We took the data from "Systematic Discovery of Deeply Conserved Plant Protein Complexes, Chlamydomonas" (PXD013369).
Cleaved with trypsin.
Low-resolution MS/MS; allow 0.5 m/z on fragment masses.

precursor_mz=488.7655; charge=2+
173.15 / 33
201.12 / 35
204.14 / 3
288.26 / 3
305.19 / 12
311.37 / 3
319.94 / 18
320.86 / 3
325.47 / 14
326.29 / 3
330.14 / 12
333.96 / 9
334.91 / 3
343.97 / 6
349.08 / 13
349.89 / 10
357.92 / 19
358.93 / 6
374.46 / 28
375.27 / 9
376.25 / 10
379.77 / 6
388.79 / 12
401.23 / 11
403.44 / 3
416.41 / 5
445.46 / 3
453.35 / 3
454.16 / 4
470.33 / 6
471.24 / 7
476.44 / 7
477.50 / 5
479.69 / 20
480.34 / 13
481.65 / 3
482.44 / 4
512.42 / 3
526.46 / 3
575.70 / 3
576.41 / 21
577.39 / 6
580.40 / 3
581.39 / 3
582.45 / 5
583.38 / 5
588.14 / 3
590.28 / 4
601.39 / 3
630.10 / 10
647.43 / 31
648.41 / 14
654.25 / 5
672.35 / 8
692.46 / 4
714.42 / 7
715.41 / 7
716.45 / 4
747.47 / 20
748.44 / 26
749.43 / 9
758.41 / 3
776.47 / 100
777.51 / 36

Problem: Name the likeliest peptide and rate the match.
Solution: SLEASLASAK
Estimated probability: 99%

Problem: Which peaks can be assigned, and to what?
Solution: 305.19: y3, 376.25: y4, 576.41: y6, 647.43: y7, 776.47: y8, 388.79: y8²⁺, 201.12: b2, 330.14: b3, 401.23: b4, 601.39: b6, 672.35: b7, 288.26: y3-NH3, 758.41: y8-H2O, 470.33: b5-H2O, 173.15: a2, 479.69: p-H2O²⁺, 577.39: y6 13C, 648.41: y7 13C, 777.51: y8 13C

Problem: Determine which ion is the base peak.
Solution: Assignment for m/z 776.47: y8, i.e. the last 8 residues (EASLASAK), charge 1+.